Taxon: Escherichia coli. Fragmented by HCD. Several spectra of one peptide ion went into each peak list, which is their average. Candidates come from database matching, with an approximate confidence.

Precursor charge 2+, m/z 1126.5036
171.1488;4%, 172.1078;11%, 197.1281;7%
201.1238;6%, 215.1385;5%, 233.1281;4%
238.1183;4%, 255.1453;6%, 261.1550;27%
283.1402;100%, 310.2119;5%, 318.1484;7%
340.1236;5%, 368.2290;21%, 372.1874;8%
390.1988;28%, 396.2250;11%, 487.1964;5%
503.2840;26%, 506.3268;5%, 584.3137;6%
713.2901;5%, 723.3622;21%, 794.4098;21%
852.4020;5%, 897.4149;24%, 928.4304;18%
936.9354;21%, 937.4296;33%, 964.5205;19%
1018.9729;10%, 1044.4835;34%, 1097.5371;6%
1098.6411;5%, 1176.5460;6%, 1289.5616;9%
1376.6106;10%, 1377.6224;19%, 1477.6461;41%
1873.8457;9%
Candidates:
  SAYPGQITSNMF[Deamidated]C[Carbamidomethyl]AGYLEGGK, probability 90%
Modifications: deamidation on F12 and carbamidomethylation on C13
Formula: C98H146N24O33S2
Theoretical neutral mass: 2250.9926 Da
Share of listed intensity explained: 46%
Explained peaks: y3 at 261.1550; y4 at 390.1988; y5 at 503.2840; y7 at 723.3622; y8 at 794.4098; y4-H2O at 372.1874; y9-NH3 at 937.4296; int PGQ at 283.1402; int YPG at 318.1484; int PGQI at 396.2250